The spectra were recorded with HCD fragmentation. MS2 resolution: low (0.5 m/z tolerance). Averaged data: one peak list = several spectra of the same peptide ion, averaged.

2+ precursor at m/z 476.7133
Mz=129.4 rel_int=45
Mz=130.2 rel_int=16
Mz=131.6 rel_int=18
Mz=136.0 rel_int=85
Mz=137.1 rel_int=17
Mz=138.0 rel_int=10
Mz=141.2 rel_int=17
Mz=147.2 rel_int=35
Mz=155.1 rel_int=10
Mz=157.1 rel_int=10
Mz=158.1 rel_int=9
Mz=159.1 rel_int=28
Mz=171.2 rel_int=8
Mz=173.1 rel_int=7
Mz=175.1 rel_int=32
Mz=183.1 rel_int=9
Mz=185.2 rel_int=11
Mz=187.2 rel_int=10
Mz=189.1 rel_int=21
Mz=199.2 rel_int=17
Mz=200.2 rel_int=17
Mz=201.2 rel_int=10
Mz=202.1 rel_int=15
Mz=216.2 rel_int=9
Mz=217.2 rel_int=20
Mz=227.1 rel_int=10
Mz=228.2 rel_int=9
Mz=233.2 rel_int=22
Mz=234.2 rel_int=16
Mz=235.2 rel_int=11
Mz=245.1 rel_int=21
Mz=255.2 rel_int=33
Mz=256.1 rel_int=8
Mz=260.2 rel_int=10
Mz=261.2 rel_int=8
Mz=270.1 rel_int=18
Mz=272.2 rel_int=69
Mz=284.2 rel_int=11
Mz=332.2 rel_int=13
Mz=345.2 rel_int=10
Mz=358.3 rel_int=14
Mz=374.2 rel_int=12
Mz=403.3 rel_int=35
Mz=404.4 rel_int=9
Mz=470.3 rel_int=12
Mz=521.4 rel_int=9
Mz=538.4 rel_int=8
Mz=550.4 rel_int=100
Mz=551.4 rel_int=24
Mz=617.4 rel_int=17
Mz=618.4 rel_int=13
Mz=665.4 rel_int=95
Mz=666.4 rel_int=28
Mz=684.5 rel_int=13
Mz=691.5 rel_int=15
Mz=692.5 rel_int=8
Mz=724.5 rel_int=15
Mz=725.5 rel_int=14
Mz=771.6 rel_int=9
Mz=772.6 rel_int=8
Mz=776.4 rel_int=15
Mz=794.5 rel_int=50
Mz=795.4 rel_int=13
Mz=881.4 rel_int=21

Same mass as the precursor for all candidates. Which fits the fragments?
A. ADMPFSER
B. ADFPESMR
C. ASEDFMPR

The answer is C. Matched b and y ions: 4 for A, 4 for B and 8 for C.

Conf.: 0.99
Peak identities: 175.1 = y1 +R | 272.2 = y2 +P | 403.3 = y3 +M | 550.4 = y4 +F | 665.4 = y5 +D | 794.5 = y6 +E | 881.4 = y7 +S | 159.1 = b2 +AS | 255.2 = y2-NH3 | 776.4 = y6-H2O | 141.2 = b2-H2O | 270.1 = b3-H2O | 260.2 = a3 | 404.4 = y3 iso1 | 551.4 = y4 iso1 | 666.4 = y5 iso1 | 795.4 = y6 iso1